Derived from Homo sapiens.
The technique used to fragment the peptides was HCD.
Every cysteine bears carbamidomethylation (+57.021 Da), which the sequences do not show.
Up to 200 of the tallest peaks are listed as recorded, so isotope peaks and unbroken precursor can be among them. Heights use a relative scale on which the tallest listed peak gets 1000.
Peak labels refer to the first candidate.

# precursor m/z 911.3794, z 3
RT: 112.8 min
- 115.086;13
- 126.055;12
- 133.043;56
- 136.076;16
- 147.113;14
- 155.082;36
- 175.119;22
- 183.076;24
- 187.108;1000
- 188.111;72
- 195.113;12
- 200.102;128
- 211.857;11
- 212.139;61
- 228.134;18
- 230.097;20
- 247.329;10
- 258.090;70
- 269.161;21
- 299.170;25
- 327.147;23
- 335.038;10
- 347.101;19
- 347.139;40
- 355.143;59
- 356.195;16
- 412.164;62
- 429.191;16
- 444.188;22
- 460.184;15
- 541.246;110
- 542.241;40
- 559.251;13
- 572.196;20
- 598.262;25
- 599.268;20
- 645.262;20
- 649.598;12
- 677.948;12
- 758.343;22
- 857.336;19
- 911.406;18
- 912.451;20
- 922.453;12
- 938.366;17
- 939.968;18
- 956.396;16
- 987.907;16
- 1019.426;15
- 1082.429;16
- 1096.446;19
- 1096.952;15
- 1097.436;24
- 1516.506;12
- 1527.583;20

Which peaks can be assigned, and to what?
y2 (187.108), y3 (347.139), y4 (444.188), y5 (541.246), y6 (598.262), y15++ (857.336), b2 (200.102), b3 (299.170), b4 (356.195), b6 (645.262), b7 (758.343), b9 (1019.426), b16++ (938.366), b17++ (987.907), b19++ (1096.446), b2-NH3 (183.076), int(GP) (155.082), int(PP) (195.113), int(QV) (228.134), int(CP-CO) (230.097), int(CP) (258.090), int(GCE) (347.101), int(PPC) (355.143), int(CGPP) (412.164), int(GCEI) (460.184), C(cam) immonium (133.043), Y immonium (136.076), y2 iso1 (188.111), b19++ iso1 (1096.952)

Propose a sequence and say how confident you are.
AQVGCEITCPENSHYEVCGPPCPA
Certainty: 0.99

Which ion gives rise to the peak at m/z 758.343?
m/z 758.343 is b7: the first 7 residues (AQVGCEI), charge 1+.

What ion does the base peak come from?
You are looking at y2 at m/z 187.108, which corresponds to the last 2 residues (PA), charge 1+.

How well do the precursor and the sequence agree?
Calculated m/z: 911.3784; error: +1.1 ppm.

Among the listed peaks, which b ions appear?
b2, b3, b4, b6, b7, b9, b16, b17 and b19.